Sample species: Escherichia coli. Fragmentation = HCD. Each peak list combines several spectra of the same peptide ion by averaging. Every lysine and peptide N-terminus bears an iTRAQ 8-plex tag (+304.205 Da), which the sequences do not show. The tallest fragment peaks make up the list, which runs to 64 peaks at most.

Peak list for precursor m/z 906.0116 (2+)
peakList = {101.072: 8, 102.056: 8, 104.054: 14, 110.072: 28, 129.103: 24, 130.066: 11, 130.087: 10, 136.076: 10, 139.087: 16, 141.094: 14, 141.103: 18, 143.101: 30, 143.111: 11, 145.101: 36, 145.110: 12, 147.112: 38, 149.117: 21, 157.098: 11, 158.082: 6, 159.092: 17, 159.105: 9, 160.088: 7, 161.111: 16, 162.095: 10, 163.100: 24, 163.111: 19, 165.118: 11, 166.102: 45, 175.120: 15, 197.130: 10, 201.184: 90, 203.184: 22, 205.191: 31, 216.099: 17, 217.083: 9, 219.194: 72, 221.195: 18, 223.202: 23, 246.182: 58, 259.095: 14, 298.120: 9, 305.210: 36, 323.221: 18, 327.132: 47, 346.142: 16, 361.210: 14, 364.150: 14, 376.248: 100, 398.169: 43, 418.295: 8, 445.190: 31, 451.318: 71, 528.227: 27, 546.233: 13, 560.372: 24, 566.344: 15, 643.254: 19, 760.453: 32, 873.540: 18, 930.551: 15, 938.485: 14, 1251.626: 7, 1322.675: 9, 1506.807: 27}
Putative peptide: AIAEALGWEDK
Certainty: 99%
Formula: C68[13C]14H131N19[15N]2O24; Monoisotopic mass: 1810.0086 Da; Bond coverage: 8 of 10; Organism: Escherichia coli; Residues the ladder does not order: E4-A5, W8-E9
Peak identities: 102.056: immonium E; 159.092: immonium W; 305.210: intact tag; 376.248: b1; 451.318: y1; 560.372: b3; 566.344: y2; 760.453: b5; 873.540: b6; 930.551: b7; 938.485: y5; 1251.626: y8; 1322.675: y9